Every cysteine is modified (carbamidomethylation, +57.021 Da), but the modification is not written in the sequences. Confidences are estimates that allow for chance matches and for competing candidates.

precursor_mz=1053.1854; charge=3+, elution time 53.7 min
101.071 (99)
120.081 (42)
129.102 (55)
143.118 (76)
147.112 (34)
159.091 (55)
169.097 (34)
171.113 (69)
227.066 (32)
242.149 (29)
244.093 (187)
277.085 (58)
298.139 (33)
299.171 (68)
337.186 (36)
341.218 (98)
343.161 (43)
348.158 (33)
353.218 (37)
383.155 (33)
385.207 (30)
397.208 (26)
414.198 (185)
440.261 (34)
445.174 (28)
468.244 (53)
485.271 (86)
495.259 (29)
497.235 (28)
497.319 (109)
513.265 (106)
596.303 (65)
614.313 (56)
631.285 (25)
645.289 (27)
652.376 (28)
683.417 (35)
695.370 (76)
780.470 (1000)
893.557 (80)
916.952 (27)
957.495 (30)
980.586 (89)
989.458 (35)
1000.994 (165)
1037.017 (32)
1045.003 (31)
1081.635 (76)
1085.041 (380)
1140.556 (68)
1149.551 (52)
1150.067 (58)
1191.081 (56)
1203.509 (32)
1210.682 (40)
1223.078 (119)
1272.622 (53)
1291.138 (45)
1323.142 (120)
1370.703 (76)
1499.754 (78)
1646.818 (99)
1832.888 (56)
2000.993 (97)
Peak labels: y(1) (147.112) | y(3) (341.218) | y(4) (497.319) | y(6) (683.417) | y(7) (780.470) | y(8) (893.557) | y(9) (980.586) | y(10) (1081.635) | y(11) (1210.682) | y(12) (1370.703) | y(13) (1499.754) | y(14) (1646.818) | y(15) (1832.888) | y(15)(2+) (916.952) | y(17) (2000.993) | y(17)(2+) (1000.994) | y(19)(2+) (1085.041) | y(21)(2+) (1223.078) | y(22)(2+) (1272.622) | y(23)(2+) (1323.142) | b(2) (171.113) | b(3) (299.171) | b(4) (414.198) | b(5) (513.265) | b(6) (614.313) | b(9) (989.458) | y(1)-H2O (129.102) | y(20)-H2O(2+) (1140.556) | y(21)-CH4SO(2+) (1191.081) | y(23)-CH4SO(2+) (1291.138) | b(5)-H2O (495.259) | b(6)-H2O (596.303) | b(7)-H2O (695.370) | a(2) (143.118) | a(5) (485.271) | internal PA (169.097) | internal LQ (242.149) | internal QD (244.093) | internal M[+15.9949]E (277.085) | internal EPA (298.139) | internal PAPA (337.186) | internal QDV (343.161) | internal TVM[+15.9949] (348.158) | internal SIPS (385.207) | internal PSVR (440.261) | internal M[+15.9949]EPA (445.174) | internal PAWFE (631.285) | immonium Q (101.071) | immonium F (120.081) | immonium W (159.091)
Match: GLQDVTVM[+15.9949]EPAPAWFECETSIPSVRPPK (firm)
Modifications: oxidation on M8
Intensity explained: 90%
Cleavages seen: 21 of 27
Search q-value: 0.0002
From protein: Obscurin (OBSCN, Q5VST9)

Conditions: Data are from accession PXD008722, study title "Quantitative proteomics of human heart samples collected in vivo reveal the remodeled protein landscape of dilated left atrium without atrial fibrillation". Organism(s): Homo sapiens. Sample details: material: right atrium biopsy; clinical group: mitral valve regurgitation; fraction: 9. Proteolytic enzyme: trypsin. Acquisition: HCD on Q Exactive.